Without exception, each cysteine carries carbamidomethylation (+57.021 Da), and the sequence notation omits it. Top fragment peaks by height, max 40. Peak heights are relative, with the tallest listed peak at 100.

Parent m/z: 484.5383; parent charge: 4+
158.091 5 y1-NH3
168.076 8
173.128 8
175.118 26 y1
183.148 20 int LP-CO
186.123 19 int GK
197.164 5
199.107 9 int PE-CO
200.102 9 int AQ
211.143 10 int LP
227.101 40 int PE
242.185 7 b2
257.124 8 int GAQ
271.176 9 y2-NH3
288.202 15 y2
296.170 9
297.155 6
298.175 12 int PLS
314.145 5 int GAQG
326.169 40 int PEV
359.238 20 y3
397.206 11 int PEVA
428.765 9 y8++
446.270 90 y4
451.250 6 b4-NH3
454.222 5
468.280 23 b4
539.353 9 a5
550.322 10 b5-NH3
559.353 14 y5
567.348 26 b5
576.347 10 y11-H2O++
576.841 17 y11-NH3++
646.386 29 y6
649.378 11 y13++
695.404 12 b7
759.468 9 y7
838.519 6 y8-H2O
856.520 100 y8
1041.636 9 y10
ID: KLPEVAGAQGKPLSISALR
Assignment confidence: near certain, 99%
PTMs: none; Formula: C86H151N25O25; Theoretical neutral mass: 1934.1313 Da; Explained intensity: 94%; Source protein: Uncharacterized protein (NITMOv2_4475, A0A0K2GIZ3); Position in protein: 141-159; Species: Nitrospira moscoviensis; Neutral mass: 1934.124 Da; Order taken from the database: K1-L2, P3-E4, A8-Q9, G10-K11

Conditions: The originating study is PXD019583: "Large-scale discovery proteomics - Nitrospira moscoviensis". The specimen is from Nitrospira moscoviensis. The sample: run type: fraction series; strain: M-1; genome: NZ_CP011801.1; material: cells; medium: NOB mineral salts medium with nitrite; setting: membrane bioreactor, steady state; extract: soluble protein fraction, high pH reversed-phase fractionated; fraction: high pH fraction 6. Enzymatic digestion was performed using trypsin. Acquired on Q Exactive.